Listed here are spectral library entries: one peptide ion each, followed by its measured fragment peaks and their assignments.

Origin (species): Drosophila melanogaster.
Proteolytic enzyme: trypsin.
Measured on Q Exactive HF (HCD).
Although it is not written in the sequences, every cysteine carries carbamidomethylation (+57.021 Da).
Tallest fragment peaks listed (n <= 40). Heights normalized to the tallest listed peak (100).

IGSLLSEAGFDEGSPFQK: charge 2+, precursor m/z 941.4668
136.076	14%;
147.113	11% "y1";
171.113	11% "b2";
173.129	10% "SL-CO internal";
175.118	8%;
185.092	8% "SP internal";
199.181	10%;
201.123	10% "SL internal";
228.135	11%;
240.134	70% "b3-H2O";
258.144	72% "b3";
274.244	9%;
302.755	9%;
325.221	8%;
343.234	28% "a4";
353.217	25% "b4-H2O";
371.229	48% "b4";
373.188	9% "PFQ internal";
414.903	10%;
422.240	9% "y3";
519.294	100% "y4";
650.825	8%;
663.345	25% "y6";
669.412	8%;
760.348	8%;
792.384	27% "y7";
885.551	13%;
907.409	15% "y8";
1054.483	11% "y9";
1111.513	63% "y10";
1165.586	10%;
1182.548	56% "y11";
1311.575	26% "y12";
1312.601	15%;
1398.626	83% "y13";
1399.598	46%;
1411.826	10%;
1511.695	28% "y14";
1512.721	11%;
1513.684	10%
Probability: 0.99

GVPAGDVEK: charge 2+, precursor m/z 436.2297
61.685	1%;
61.695	1%;
61.715	1%;
70.066	80% "Imm-P";
70.070	3%;
72.082	18% "Imm-V";
72.968	1%;
74.596	1%;
84.081	6% "Imm-K-NH3";
102.055	2% "Imm-E";
129.091	2%;
129.103	77% "a2";
130.086	8% "y1-NH3";
141.103	21% "PA-CO internal";
147.113	18% "y1";
154.294	2%;
157.097	13% "b2";
169.097	14% "PA internal";
186.427	2%;
226.118	2% "PAG internal";
240.137	2%;
258.144	3% "y2-H2O";
274.335	3%;
276.155	7% "y2";
295.140	2%;
302.775	5%;
323.134	2%;
341.146	19% "PAGD internal";
358.185	100% "y7^2+";
375.225	10% "y3";
412.219	5%;
419.400	2%;
419.457	3%;
440.214	7% "PAGDV internal";
547.272	20% "y5";
569.254	2% "PAGDVE internal";
616.492	2%;
618.311	30% "y6";
715.363	10% "y7";
758.233	3%
Probability: 0.99

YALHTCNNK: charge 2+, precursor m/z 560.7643
84.082	74% "Imm-K-NH3";
86.097	64% "Imm-L/I";
110.072	79% "Imm-H";
129.103	96% "y1-H2O";
130.087	30% "y1-NH3";
136.076	100% "Imm-Y";
147.113	49% "y1";
157.133	22% "AL-CO internal";
175.119	14%;
185.129	14% "AL internal";
207.113	64% "a2";
208.114	6%;
219.934	52%;
226.119	17%;
235.107	65% "b2";
244.129	14% "y2-NH3";
251.149	23% "LH internal";
260.197	15%;
261.156	17% "y2";
262.140	17%;
284.160	22%;
288.202	24%;
289.206	27%;
302.172	16%;
373.209	18%;
376.226	23%;
378.167	25% "y6-H2O^2+";
387.170	44% "y6^2+";
434.708	15% "y7-H2O^2+";
443.713	7% "y7^2+";
457.256	16% "a4";
479.229	14% "y8^2+";
485.249	13% "b4";
535.229	22% "y4";
551.757	17% "p-H2O^2+";
636.277	67% "y5";
746.333	15% "b6";
755.323	8% "y6-H2O";
773.339	46% "y6";
886.418	17% "y7"
Probability: 0.99

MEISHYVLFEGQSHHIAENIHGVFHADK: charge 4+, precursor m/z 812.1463
225.098	37% "SH internal";
233.096	27% "a2";
235.144	15% "YV-CO internal";
261.091	64% "b2";
262.140	28% "y2";
263.139	16% "YV internal";
301.130	14% "HY internal";
333.177	27% "y3";
388.162	21% "SHY internal";
455.731	42% "y8^2+";
470.237	19% "y4";
570.270	21% "a5";
580.250	15% "b5-H2O";
598.266	19% "b5";
617.305	24% "y5";
761.327	34% "b6";
773.396	100% "y7";
794.404	25% "y14^2+";
796.063	16% "y21^3+";
807.893	23% "p-NH3^4+";
808.139	14% "p-NH3^4+ M+1";
860.396	39% "b7";
884.421	14%;
898.424	18% "b15^2+";
910.452	58% "y8";
973.479	31% "b8";
990.482	14% "b17^2+";
998.994	14% "y18^2+";
1055.018	15%;
1064.009	14%;
1112.024	41% "b19^2+";
1120.555	25% "b9";
1137.054	21% "y20^2+";
1138.042	15%;
1168.563	18% "b20^2+";
1169.063	28% "b20^2+ M+1";
1193.598	21% "y21^2+";
1194.085	26%;
1249.601	19% "b10";
1337.662	21% "y12"
Probability: 0.99

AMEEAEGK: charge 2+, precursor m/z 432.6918
70.066	4%;
72.082	13%;
82.066	3%;
84.045	3% "Imm-E-H2O";
84.082	8% "Imm-K-NH3";
86.097	6%;
98.985	23%;
102.055	5% "Imm-E";
104.053	12% "Imm-M";
110.072	2%;
127.087	100%;
129.103	11% "y1-H2O";
130.087	3% "y1-NH3";
147.113	9% "y1";
155.082	3%;
171.149	4%;
175.090	67% "a2";
175.119	5%;
186.059	3%;
186.124	6% "y2-H2O";
201.088	6% "EA internal";
203.085	16% "b2";
204.135	31% "y2";
208.954	5%;
210.951	6%;
219.412	8%;
233.097	4% "ME-CO internal";
241.082	3% "EE-H2O internal";
259.093	4% "EE internal";
261.089	4% "ME internal";
312.119	6% "EEA-H2O internal";
315.167	9% "y3-H2O";
317.219	4%;
330.127	4% "EEA internal";
333.176	8% "y3";
404.215	15% "y4";
515.247	4% "y5-H2O";
533.257	11% "y5";
644.289	6% "y6-H2O";
662.300	19% "y6"
Probability: 0.99